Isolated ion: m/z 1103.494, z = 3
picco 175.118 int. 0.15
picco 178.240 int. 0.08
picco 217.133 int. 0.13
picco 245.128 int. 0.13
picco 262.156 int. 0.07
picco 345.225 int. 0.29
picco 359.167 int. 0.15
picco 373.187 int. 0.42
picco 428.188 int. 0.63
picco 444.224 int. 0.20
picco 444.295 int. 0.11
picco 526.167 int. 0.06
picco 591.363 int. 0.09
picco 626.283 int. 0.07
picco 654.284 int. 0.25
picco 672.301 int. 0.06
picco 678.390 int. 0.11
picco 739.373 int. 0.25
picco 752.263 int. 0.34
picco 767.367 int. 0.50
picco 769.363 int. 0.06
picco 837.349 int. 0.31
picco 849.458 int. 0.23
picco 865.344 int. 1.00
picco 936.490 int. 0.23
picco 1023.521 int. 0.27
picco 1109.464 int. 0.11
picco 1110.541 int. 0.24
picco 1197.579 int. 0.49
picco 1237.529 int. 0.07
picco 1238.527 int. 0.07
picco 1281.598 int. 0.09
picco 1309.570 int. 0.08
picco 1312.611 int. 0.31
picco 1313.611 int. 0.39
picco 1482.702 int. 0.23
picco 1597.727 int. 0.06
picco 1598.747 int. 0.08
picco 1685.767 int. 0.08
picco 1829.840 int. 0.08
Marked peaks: 175.118 is y1 | 345.225 is y3 | 444.295 is y4 | 591.363 is y5 | 678.390 is y6 | 849.458 is y8 | 936.490 is y9 | 1023.521 is y10 | 1110.541 is y11 | 1197.579 is y12 | 1312.611 is y13 | 1482.702 is y15 | 1597.727 is y16 | 359.167 is b3 | 526.167 is b4 | 752.263 is b6 | 865.344 is b7 | 1109.464 is b9 | 1237.529 is b10 | 428.188 is b4-H3PO4 | 654.284 is b6-H3PO4 | 767.367 is b7-H3PO4 | 837.349 is a7 | 217.133 is PF-CO internal | 245.128 is PF internal | 373.187 is PFQ internal | 444.224 is PFQA internal | 1238.527 is b10+i | 1313.611 is y13+i
Peptide: RSDS(ph)PEIPFQAATGSSDGLDSSSSGNSFVGLR - 0.95
Elemental formula: C134H211N40O56P
Monoisotopic mass: 3307.4630 Da
Share of listed intensity explained: 88%
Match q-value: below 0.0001
Precursor neutral mass: 3307.460 Da
Residues whose order the peaks leave open: R1-D3, P5-E6, P8-F9, A11-S16, G18-L19, G25-N26, G30-L31

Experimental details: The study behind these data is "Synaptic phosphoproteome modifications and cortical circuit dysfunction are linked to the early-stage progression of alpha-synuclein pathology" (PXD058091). This sample is of Mus musculus origin. Recorded for this sample: strain: C57; material: sensorimotor cortex homogenate; treatment: alpha-synuclein preformed fibrils; time: 3 months post-injection; extract: phosphopeptide enrichment (PolyMAC). The proteins were cleaved with trypsin. Data were collected with HCD fragmentation on Orbitrap Fusion Lumos.